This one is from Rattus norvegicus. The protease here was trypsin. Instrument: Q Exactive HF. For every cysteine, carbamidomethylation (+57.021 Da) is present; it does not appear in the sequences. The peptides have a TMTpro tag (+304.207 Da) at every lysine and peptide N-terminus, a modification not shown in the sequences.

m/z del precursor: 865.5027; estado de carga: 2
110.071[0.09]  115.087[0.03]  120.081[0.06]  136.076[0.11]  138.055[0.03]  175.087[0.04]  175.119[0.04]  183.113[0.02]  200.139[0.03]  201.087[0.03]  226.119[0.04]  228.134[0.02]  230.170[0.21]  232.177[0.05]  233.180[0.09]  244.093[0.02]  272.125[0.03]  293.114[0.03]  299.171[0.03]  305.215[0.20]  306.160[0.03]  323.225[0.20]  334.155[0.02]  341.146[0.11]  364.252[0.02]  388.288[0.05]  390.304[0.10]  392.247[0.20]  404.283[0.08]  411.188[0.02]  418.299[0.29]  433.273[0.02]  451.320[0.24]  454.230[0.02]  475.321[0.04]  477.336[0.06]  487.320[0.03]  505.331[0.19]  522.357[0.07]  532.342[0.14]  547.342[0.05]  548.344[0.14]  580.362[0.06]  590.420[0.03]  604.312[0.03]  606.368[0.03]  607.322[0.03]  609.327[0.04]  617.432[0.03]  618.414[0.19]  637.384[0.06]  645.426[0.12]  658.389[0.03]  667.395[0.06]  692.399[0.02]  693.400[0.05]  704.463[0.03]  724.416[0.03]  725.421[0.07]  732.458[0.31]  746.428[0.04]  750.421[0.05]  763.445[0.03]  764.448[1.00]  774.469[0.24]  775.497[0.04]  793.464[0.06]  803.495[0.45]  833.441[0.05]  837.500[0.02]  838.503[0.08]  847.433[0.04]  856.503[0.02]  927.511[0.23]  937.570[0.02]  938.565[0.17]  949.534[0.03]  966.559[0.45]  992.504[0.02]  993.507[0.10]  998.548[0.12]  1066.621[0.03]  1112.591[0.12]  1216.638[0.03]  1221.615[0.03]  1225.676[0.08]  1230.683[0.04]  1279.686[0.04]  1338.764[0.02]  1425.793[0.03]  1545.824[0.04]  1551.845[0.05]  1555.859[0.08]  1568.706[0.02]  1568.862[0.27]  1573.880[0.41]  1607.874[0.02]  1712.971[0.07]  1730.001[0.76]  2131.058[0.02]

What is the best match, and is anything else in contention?
  SILNAYPSEK [confident]

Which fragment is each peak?
451.320 = y1, 580.362 = y2, 667.395 = y3, 764.448 = y4, 927.511 = y5, 998.548 = y6, 1112.591 = y7, 1225.676 = y8, 1338.764 = y9, 392.247 = b1, 505.331 = b2, 618.414 = b3, 732.458 = b4, 803.495 = b5, 966.559 = b6, 1279.686 = b9, 487.320 = b2-H2O, 949.534 = b6-NH3, 364.252 = a1, 477.336 = a2, 590.420 = a3, 704.463 = a4, 775.497 = a5, 938.565 = a6, 856.503 = precursor-H2O 2+, 1730.001 = precursor, 200.139 = internal LN-CO, 228.134 = internal LN, 299.171 = internal LNA, 136.076 = imm Y, 305.215 = cleaved tag

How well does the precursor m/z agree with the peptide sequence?
The calculated m/z is 865.5026, so the error is +0.1 ppm.

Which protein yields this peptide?
Sacsin (Sacs, D4A1D3), residues 2544 to 2553.

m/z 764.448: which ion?
At m/z 764.448: y4, corresponding to the last 4 residues (PSEK), charge 1+.